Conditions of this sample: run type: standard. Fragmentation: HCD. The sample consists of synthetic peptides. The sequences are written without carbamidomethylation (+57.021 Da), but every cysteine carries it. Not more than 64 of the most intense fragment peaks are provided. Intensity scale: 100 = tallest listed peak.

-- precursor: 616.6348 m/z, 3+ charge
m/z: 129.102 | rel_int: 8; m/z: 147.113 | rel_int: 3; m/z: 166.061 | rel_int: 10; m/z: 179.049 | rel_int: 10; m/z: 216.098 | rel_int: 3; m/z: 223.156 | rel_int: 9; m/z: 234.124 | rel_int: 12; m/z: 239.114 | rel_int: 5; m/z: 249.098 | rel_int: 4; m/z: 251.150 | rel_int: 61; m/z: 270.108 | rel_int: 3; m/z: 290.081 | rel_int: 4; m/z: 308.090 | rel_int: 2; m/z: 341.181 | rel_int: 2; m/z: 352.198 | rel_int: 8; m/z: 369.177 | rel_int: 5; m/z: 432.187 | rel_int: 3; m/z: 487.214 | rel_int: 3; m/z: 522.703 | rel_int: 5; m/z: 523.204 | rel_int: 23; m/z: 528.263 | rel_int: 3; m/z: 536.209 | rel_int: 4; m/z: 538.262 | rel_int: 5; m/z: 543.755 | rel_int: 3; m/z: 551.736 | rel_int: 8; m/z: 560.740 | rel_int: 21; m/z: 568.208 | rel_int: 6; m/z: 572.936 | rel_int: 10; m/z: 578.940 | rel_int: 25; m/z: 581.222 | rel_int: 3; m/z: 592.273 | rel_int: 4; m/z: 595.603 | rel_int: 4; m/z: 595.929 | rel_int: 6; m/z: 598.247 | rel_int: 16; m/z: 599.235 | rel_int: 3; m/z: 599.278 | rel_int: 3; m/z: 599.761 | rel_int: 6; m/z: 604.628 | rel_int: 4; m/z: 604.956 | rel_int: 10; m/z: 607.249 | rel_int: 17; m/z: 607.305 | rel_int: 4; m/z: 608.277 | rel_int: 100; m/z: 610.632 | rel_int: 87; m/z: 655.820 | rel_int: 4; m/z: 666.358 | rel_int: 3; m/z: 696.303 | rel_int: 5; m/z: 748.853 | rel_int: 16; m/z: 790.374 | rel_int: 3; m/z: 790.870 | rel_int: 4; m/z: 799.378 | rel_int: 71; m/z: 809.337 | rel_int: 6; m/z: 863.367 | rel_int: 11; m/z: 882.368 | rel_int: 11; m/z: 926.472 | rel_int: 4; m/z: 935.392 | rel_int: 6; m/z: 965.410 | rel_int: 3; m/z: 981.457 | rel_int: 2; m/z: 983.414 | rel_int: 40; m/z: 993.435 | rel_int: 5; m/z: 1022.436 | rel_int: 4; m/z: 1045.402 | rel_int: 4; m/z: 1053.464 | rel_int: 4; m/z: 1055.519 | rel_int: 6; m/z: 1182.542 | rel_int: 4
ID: LHTGEKPYICEKCGR (0.90)
Formula: C78H126N24O24S2; Theoretical neutral mass: 1846.8818 Da; Mass error: +0.4 ppm; Cleavages seen: 7 of 14; Measured neutral mass: 1846.883 Da; Order not shown by the fragments: G4-E5, P7-Y8, C10-R15
Annotated peaks:
m/z: 129.102 | rel_int: 8 | annotation: ?; m/z: 147.113 | rel_int: 3 | annotation: ?; m/z: 166.061 | rel_int: 10 | annotation: ?; m/z: 179.049 | rel_int: 10 | annotation: ?; m/z: 216.098 | rel_int: 3 | annotation: ?; m/z: 223.156 | rel_int: 9 | annotation: a2; m/z: 234.124 | rel_int: 12 | annotation: ?; m/z: 239.114 | rel_int: 5 | annotation: ?; m/z: 249.098 | rel_int: 4 | annotation: ?; m/z: 251.150 | rel_int: 61 | annotation: b2; m/z: 270.108 | rel_int: 3 | annotation: ?; m/z: 290.081 | rel_int: 4 | annotation: ?; m/z: 308.090 | rel_int: 2 | annotation: ?; m/z: 341.181 | rel_int: 2 | annotation: ?; m/z: 352.198 | rel_int: 8 | annotation: b3; m/z: 369.177 | rel_int: 5 | annotation: ?; m/z: 432.187 | rel_int: 3 | annotation: ?; m/z: 487.214 | rel_int: 3 | annotation: ?; m/z: 522.703 | rel_int: 5 | annotation: ?; m/z: 523.204 | rel_int: 23 | annotation: ?; m/z: 528.263 | rel_int: 3 | annotation: ?; m/z: 536.209 | rel_int: 4 | annotation: ?; m/z: 538.262 | rel_int: 5 | annotation: b5; m/z: 543.755 | rel_int: 3 | annotation: ?; m/z: 551.736 | rel_int: 8 | annotation: ?; m/z: 560.740 | rel_int: 21 | annotation: ?; m/z: 568.208 | rel_int: 6 | annotation: ?; m/z: 572.936 | rel_int: 10 | annotation: ?; m/z: 578.940 | rel_int: 25 | annotation: y14 3+; m/z: 581.222 | rel_int: 3 | annotation: ?; m/z: 592.273 | rel_int: 4 | annotation: ?; m/z: 595.603 | rel_int: 4 | annotation: ?; m/z: 595.929 | rel_int: 6 | annotation: ?; m/z: 598.247 | rel_int: 16 | annotation: ?; m/z: 599.235 | rel_int: 3 | annotation: ?; m/z: 599.278 | rel_int: 3 | annotation: ?; m/z: 599.761 | rel_int: 6 | annotation: ?; m/z: 604.628 | rel_int: 4 | annotation: ?; m/z: 604.956 | rel_int: 10 | annotation: ?; m/z: 607.249 | rel_int: 17 | annotation: ?; m/z: 607.305 | rel_int: 4 | annotation: ?; m/z: 608.277 | rel_int: 100 | annotation: ?; m/z: 610.632 | rel_int: 87 | annotation: precursor-H2O 3+; m/z: 655.820 | rel_int: 4 | annotation: y10 2+; m/z: 666.358 | rel_int: 3 | annotation: b6; m/z: 696.303 | rel_int: 5 | annotation: ?; m/z: 748.853 | rel_int: 16 | annotation: y12 2+; m/z: 790.374 | rel_int: 3 | annotation: y13-H2O 2+; m/z: 790.870 | rel_int: 4 | annotation: y13-NH3 2+; m/z: 799.378 | rel_int: 71 | annotation: y13 2+; m/z: 809.337 | rel_int: 6 | annotation: y6; m/z: 863.367 | rel_int: 11 | annotation: ?; m/z: 882.368 | rel_int: 11 | annotation: ?; m/z: 926.472 | rel_int: 4 | annotation: b8; m/z: 935.392 | rel_int: 6 | annotation: ?; m/z: 965.410 | rel_int: 3 | annotation: ?; m/z: 981.457 | rel_int: 2 | annotation: ?; m/z: 983.414 | rel_int: 40 | annotation: ?; m/z: 993.435 | rel_int: 5 | annotation: ?; m/z: 1022.436 | rel_int: 4 | annotation: ?; m/z: 1045.402 | rel_int: 4 | annotation: ?; m/z: 1053.464 | rel_int: 4 | annotation: ?; m/z: 1055.519 | rel_int: 6 | annotation: ?; m/z: 1182.542 | rel_int: 4 | annotation: y9